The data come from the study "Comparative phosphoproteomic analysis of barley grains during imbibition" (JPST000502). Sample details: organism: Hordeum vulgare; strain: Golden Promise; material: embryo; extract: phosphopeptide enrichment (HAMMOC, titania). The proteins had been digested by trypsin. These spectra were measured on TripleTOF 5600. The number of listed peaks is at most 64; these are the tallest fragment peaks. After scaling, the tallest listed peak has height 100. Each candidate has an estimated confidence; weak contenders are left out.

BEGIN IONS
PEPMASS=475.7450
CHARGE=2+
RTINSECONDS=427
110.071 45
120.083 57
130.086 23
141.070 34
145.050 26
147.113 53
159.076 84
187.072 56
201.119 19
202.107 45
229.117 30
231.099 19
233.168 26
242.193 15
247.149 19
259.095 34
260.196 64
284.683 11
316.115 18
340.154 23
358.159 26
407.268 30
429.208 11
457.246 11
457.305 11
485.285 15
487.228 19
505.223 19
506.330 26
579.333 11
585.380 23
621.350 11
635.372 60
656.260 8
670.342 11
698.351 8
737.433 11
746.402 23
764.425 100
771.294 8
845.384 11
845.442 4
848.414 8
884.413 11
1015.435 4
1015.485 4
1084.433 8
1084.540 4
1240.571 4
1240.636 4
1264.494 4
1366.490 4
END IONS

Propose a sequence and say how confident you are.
{"DAEEVFIK": "99%"}

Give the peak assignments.
120.083 -> imm(F) | 130.086 -> y1-NH3 | 147.113 -> y1 | 159.076 -> a2 | 187.072 -> b2 | 229.117 -> internal EV | 231.099 -> internal EE-CO | 259.095 -> internal EE | 260.196 -> y2 | 316.115 -> b3 | 340.154 -> internal EEV-H2O | 358.159 -> internal EEV | 407.268 -> y3 | 506.330 -> y4 | 635.372 -> y5 | 746.402 -> y6-H2O | 764.425 -> y6

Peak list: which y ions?
y1, y2, y3, y4, y5 and y6.

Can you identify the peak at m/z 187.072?
The annotation at m/z 187.072 is b2, which stands for the first 2 residues (DA), charge 1+.

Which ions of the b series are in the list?
b2 and b3.

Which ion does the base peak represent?
m/z 764.425 is identified as y6, representing the last 6 residues (EEVFIK), charge 1+.